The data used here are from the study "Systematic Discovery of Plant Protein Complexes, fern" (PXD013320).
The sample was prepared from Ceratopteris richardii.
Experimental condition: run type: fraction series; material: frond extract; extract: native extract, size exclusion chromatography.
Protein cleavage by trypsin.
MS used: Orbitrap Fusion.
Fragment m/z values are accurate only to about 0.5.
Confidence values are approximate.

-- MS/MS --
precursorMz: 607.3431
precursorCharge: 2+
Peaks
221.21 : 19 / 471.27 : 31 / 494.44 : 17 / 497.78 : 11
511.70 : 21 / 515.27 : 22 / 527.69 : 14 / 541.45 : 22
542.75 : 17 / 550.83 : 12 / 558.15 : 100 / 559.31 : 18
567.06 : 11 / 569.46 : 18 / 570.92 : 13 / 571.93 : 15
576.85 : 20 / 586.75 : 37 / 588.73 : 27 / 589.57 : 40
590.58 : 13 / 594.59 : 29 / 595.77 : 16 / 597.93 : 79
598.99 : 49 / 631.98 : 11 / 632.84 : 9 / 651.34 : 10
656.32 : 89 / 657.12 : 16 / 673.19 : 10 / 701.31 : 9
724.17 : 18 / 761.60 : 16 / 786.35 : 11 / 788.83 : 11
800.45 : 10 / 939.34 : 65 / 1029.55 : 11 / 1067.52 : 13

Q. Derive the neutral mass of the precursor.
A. 1212.672 Da, the result of (m/z minus 1.00728) times 2.

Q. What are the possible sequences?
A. IADKLDPADKK
Assignment confidence: 99%

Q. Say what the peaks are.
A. {"515.27": "y9^2+", "541.45": "b5", "550.83": "y10^2+", "558.15": "y5", "559.31": "y5 isotope", "597.93": "precursor-H2O^2+", "656.32": "b6", "657.12": "b6 isotope", "673.19": "y6", "786.35": "y7", "939.34": "b9", "1029.55": "y9", "1067.52": "b10"}

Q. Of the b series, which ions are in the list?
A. b5, b6, b9 and b10.

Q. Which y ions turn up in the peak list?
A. y5, y6, y7, y9 and y10.

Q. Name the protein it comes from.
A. Heat shock protein 70 (KP509_05G100500, A0A8T2URQ3), residues 562 to 572 (not unique: other genes encoding it, 2).